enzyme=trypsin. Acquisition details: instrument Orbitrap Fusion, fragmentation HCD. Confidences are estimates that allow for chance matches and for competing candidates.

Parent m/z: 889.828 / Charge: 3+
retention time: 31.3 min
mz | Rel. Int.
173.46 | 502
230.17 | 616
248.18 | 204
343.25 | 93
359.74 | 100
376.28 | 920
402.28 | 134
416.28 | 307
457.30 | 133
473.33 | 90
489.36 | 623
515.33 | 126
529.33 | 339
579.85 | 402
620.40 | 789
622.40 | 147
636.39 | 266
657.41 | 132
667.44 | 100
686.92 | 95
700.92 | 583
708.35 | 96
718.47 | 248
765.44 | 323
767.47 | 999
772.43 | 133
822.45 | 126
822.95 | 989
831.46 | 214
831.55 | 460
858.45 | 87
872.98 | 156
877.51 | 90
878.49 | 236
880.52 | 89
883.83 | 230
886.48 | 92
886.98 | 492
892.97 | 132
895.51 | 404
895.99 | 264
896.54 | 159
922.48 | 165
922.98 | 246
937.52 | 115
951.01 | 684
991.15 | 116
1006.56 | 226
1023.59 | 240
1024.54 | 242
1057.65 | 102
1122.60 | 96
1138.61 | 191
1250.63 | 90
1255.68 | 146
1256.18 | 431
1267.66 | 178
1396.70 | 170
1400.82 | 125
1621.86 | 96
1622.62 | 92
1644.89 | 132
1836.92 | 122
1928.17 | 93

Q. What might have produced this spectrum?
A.
1. [TMT6plex]-MK[TMT6plex]IPETLEEDQQFMLK[TMT6plex] - 0.99

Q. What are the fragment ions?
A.
ion	m/z
y1+	376.28
y2+	489.36
y3+	620.40
y4+	767.47
y6+	1023.59
y7+	1138.61
y8+	1267.66
y9+	1396.70
y13+	1836.92
b2+	718.47
b2++	359.74
b3+	831.55
b3++	416.28
b5+	1057.65
b5++	529.33
b6++	579.85
b7++	636.39
b8+	1400.82
b8++	700.92
b9++	765.44
b10+	1644.89
b10++	822.95
b11++	886.98
b12++	951.01
b13++	1024.54
y5-NH3+	878.49
y6-NH3+	1006.56
y8-NH3+	1250.63
parent-H2O+++	883.83
intact tag	230.17